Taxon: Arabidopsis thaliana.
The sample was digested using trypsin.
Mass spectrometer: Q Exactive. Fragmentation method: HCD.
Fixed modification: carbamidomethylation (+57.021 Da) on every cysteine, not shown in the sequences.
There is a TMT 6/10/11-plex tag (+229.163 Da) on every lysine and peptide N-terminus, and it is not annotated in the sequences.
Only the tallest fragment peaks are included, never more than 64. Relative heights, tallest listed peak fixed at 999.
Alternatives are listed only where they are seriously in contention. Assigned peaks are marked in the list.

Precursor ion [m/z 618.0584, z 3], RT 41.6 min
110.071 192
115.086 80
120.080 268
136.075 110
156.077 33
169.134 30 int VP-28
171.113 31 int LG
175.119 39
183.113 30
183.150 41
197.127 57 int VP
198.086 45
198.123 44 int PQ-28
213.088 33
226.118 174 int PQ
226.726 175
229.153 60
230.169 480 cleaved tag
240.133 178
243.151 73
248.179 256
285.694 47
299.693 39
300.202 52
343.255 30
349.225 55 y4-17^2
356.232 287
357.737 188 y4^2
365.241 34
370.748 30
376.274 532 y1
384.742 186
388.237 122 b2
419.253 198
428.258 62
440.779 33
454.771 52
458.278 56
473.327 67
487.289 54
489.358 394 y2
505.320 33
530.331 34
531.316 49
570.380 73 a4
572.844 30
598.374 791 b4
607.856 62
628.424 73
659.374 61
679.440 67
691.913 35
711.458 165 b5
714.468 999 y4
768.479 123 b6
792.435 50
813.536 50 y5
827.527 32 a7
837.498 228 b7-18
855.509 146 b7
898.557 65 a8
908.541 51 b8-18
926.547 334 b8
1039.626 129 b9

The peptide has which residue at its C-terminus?
Lysine, symbol K.

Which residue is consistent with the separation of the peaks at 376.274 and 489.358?
The peaks are 113.084 apart, matching leucine or isoleucine (L/I) with residue mass 113.084.

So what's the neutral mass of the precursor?
Result 1851.153 Da; calc: (m/z − 1.00728) × 3.

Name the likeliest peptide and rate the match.
GTPILGSALVPQLK
Chance of being right: 0.99

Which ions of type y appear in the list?
y1, y2, y4 and y5.

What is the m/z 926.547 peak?
m/z 926.547 corresponds to b8, i.e. the first 8 residues (GTPILGSA), charge 1+.

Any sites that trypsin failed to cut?
None were missed.

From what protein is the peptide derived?
F13M7.2 protein (F13M7.2, Q9MAU7), residues 8 to 21; it is shared, with other genes numbering 2.